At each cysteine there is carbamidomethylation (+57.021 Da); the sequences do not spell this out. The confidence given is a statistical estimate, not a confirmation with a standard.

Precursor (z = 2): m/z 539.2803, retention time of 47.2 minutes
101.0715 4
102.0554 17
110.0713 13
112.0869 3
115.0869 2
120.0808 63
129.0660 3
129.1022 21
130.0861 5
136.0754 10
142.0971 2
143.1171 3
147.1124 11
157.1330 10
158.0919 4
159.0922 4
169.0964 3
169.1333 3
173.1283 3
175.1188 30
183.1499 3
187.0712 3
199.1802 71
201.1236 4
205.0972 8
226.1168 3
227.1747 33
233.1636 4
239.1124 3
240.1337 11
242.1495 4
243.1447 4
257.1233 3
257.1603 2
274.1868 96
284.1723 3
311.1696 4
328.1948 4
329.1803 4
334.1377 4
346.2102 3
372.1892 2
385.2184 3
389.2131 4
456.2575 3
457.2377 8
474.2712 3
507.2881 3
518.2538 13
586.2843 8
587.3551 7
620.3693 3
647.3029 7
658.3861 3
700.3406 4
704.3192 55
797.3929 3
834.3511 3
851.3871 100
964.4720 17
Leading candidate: ILFGEEDVR, very strong, 99%
Backbone bonds with an ion: 8 of 8 | Cleavage: one end was not made by the enzyme | Order not shown by the fragments: none
Fragment ions: 175.1188 -> y1 +R | 274.1868 -> y2 +V | 389.2131 -> y3 +D | 518.2538 -> y4 +E | 647.3029 -> y5 +E | 704.3192 -> y6 +G | 851.3871 -> y7 +F | 964.4720 -> y8 +L | 227.1747 -> b2 +IL | 158.0919 -> y1-NH3 | 257.1603 -> y2-NH3 | 372.1892 -> y3-NH3 | 199.1802 -> a2 | 187.0712 -> internal GE | 205.0972 -> internal FG | 334.1377 -> internal FGE | 102.0554 -> immonium E | 112.0869 -> immonium R-NH3 | 120.0808 -> immonium F

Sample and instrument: Organism(s): Homo sapiens. The proteins underwent trypsin digestion. Tandem mass spectra were obtained on Q Exactive HF by means of HCD fragmentation.